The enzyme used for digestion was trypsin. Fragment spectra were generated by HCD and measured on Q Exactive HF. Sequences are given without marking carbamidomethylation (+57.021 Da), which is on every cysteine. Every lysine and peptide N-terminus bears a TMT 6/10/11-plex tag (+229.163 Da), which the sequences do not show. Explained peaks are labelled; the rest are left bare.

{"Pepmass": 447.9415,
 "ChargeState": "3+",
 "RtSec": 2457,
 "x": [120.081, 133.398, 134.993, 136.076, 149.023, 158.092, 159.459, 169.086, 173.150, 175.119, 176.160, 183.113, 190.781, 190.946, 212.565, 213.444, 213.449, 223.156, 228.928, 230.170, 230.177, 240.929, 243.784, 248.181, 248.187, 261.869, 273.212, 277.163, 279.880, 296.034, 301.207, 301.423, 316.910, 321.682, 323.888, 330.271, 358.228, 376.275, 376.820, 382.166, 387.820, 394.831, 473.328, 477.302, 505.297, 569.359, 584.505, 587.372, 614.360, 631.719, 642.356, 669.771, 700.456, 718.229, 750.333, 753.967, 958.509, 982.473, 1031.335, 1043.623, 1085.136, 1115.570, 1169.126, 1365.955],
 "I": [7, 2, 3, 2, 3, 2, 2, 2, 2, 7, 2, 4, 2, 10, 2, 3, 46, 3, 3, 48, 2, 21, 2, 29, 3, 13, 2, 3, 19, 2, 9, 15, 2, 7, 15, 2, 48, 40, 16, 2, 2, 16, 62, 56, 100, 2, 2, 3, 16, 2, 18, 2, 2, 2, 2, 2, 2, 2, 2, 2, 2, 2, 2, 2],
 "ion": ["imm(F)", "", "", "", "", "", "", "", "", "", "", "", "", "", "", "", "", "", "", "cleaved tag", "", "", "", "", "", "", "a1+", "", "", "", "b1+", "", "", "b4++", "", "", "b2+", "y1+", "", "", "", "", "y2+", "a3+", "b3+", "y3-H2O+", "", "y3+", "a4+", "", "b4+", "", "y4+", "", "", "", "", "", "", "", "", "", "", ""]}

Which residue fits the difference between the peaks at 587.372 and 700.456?
A residue mass of 113.084, that of leucine or isoleucine (L/I), matches the observed gap of 113.084.

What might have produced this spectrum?
AGFHLNPK (confidence 0.99)

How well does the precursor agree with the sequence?
m/z (calc) = 447.9396; error = +4.2 ppm.

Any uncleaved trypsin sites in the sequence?
No site was missed.